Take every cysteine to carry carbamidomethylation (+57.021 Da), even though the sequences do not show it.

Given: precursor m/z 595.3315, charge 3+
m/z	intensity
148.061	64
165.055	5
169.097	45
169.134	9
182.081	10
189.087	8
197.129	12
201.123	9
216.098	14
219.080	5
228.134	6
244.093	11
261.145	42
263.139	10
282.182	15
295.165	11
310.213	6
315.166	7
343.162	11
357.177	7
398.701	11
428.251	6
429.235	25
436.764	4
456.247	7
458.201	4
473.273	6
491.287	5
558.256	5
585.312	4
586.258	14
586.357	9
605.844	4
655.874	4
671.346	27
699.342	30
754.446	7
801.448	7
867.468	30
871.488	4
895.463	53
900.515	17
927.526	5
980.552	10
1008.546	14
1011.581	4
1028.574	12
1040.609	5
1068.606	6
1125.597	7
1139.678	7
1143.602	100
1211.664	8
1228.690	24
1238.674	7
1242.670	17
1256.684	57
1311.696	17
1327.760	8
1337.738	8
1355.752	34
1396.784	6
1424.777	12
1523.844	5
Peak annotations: {"y1": 148.061, "internal-PA": 169.097, "internal-VP-CO": 169.134, "a2": 189.087, "internal-VP": 197.129, "internal-IS": 201.123, "internal-SQ": 216.098, "b4-H2O 2+": 228.134, "internal-QD": 244.093, "y2": 261.145, "internal-PAL": 282.182, "internal-IVP": 310.213, "internal-SQV": 315.166, "internal-VQD": 343.162, "internal-QDI": 357.177, "internal-ISQV": 428.251, "y4": 429.235, "b4-NH3": 456.247, "b4": 473.273, "b5": 586.357, "b7": 801.448, "b8": 900.515, "b9": 1028.574, "b10-H2O": 1125.597, "b10": 1143.602, "a11": 1228.690, "b11-H2O": 1238.674, "b11": 1256.684, "a12": 1327.760, "b12-H2O": 1337.738, "b12": 1355.752, "b14": 1523.844}
Call: SEKKISQVQDIVPALE (0.99)
Molecular formula: C78H134N20O27
Monoisotopic mass: 1782.9727 Da
Intensity explained: 63%
Bond coverage: 10 of 15
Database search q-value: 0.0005
Peptide ends: one end was not made by the enzyme
Residues the ladder does not order: S1-K4, S6-Q7, P13-A14

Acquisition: Sample origin: Caenorhabditis elegans. The sample: strain: syp-4::ha(ie29); gfp::cosa-1(meIs8); genotype: HA-tagged SYP-4, GFP-tagged COSA-1; material: meiotic nuclei from germline; time: young adult (48 hours after L1); medium: peptone-enriched nematode growth medium with E. coli OP50; treatment: bait: anti-HA antibody (SYP-4::HA); extract: anti-HA immunoprecipitation, in-gel digestion. Peptides were produced with chymotrypsin as the protease.